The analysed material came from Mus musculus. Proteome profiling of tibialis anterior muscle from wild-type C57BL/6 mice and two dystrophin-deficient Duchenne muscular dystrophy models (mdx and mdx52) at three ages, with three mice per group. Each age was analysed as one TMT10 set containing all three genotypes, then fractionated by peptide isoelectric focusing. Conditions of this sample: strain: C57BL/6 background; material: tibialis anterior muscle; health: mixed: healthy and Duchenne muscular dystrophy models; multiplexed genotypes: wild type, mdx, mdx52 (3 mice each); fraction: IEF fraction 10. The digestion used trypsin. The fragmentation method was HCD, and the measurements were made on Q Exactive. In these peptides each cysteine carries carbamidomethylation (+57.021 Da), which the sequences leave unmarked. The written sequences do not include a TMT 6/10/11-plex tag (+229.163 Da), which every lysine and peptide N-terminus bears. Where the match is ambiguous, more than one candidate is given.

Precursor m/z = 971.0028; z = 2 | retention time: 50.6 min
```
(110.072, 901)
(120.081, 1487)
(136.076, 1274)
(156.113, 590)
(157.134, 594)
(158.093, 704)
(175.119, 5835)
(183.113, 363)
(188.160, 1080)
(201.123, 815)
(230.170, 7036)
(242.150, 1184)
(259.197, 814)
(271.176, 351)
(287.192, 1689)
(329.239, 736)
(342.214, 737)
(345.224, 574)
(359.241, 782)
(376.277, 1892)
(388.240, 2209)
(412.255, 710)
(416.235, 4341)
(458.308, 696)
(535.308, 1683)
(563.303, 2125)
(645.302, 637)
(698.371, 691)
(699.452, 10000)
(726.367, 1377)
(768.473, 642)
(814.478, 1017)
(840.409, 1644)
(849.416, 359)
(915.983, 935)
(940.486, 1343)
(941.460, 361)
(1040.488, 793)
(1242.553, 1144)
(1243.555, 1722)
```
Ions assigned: 120.081 (imm. F), 136.076 (imm. Y), 158.093 (y_1-NH3), 175.119 (y_1), 230.170 (intact tag), 242.150 (internal LQ), 259.197 (a_1), 271.176 (y_2-NH3), 287.192 (b_1), 342.214 (y_3-NH3), 359.241 (y_3), 388.240 (a_2), 412.255 (internal LQVA), 416.235 (b_2), 458.308 (y_4), 535.308 (a_3), 563.303 (b_3), 698.371 (a_4), 699.452 (y_6), 726.367 (b_4), 814.478 (y_7), 840.409 (b_5), 1040.488 (b_7), 1242.553 (b_9), 1243.555 (b_9 isotope)
Interpretation: GEFYNEASN(+0.98)LQVAIR - 99%
Molecular formula: C83[13C]4H134N21[15N]O28 | Mass error: +3.5 ppm | Bonds covered: 11 of 14 | Protein: NADH dehydrogenase [ubiquinone] flavoprotein 1, mitochondrial (Ndufv1, Q91YT0) | Position in protein: 160-174 | Precursor neutral mass: 1939.991 Da